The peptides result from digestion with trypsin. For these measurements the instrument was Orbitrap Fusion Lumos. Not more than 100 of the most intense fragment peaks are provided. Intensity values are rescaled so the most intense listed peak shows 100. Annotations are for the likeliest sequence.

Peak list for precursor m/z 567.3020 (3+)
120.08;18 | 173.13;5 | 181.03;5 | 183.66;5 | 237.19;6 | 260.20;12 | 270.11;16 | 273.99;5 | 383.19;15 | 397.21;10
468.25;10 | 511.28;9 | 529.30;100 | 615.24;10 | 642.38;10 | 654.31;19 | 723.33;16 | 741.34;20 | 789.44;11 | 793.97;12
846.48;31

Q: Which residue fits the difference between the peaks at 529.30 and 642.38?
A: The gap equals 113.08 and corresponds to leucine or isoleucine (L/I), which has a residue mass of 113.08.

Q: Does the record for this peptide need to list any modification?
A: No modifications to list.

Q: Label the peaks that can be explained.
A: y2 +LK at 260.20; y5 +PGD at 529.30; y6 +L at 642.38; y7 +F at 789.44; y8 +G at 846.48; b4 at 397.21; b5 +A at 468.25; b7 +GE at 654.31; b8 +S at 741.34; b8-H2O at 723.33; int(PGD) at 270.11; int(LPGD) at 383.19; imm F at 120.08

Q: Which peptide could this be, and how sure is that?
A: PAVEAGESLGFLPGDLK (confidence 99%)

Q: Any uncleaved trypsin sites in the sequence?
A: It has none.

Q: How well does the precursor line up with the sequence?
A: Expected m/z 567.3016; deviation +0.8 ppm.

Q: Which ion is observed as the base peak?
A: It is y5 at m/z 529.30: the last 5 residues (PGDLK), charge 1+.

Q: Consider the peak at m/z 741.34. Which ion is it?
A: The peak at m/z 741.34 is assigned to b8, which represents the first 8 residues (PAVEAGES), charge 1+.